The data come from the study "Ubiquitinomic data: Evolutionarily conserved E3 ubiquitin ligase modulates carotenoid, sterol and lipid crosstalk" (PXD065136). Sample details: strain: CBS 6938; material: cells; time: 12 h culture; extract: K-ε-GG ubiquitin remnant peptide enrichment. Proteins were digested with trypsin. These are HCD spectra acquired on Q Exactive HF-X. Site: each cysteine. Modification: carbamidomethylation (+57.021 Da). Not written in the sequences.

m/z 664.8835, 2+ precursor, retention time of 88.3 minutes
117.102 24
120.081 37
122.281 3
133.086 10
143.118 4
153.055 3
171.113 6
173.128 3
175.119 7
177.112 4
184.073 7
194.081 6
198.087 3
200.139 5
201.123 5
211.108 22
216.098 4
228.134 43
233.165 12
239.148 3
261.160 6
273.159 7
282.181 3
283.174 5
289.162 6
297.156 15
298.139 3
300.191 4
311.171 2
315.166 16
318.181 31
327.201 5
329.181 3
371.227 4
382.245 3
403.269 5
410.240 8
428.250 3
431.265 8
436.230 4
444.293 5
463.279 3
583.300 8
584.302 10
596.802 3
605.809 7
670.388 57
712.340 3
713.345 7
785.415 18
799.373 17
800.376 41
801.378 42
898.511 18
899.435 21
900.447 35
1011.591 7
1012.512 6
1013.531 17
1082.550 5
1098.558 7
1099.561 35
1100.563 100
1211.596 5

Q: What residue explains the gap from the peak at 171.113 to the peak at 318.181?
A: A difference of 147.068 is observed; it matches phenylalanine (F), residue mass 147.068.

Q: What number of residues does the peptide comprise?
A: A total of 12 residues.

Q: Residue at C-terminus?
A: It is arginine (R).

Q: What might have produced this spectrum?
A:
#1 GLFIIDPEGIVR, probability 99%

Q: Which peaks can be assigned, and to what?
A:
120.081 → F immonium
143.118 → a2
171.113 → b2
175.119 → y1
318.181 → b3
403.269 → a4
431.265 → b4
444.293 → y4
670.388 → y6
785.415 → y7
1011.591 → y9
Likely interfering peptide: VQSLVSEFFGGR, 2+, precursor 663.35. Ions: b2 228.134, y3 289.162, b3 315.166, b4 428.250, y4 436.230, y5 583.300, y6 712.340, y7 799.373, y10 1098.558